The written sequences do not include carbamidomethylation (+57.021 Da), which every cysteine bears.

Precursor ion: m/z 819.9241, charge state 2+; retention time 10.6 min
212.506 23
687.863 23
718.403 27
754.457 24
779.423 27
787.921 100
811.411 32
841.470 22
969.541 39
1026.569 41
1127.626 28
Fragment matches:
y7 754.457
y10 +GAS 969.541
y11 +G 1026.569
y12 +T 1127.626
y14-H2O²⁺ 687.863
prec-CH4SO²⁺ 787.921
prec-NH3²⁺ 811.411
Call: VM[+15.9949]QHTGGASPSVRPAK - high
Share of listed intensity explained: 74%
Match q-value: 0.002
Protein match: GB1/RHD3-type G domain-containing protein (100123659, A0A7M7QWV9)
Precursor neutral mass: 1637.834 Da
Order not fixed by the main ion series: V1-H4, G7-S9, P10-K16

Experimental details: Taxonomy: Nasonia vitripennis. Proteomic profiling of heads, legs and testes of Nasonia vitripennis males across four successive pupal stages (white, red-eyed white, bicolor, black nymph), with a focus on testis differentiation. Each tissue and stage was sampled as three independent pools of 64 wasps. The digestion used trypsin. The peptides were measured on Q Exactive HF.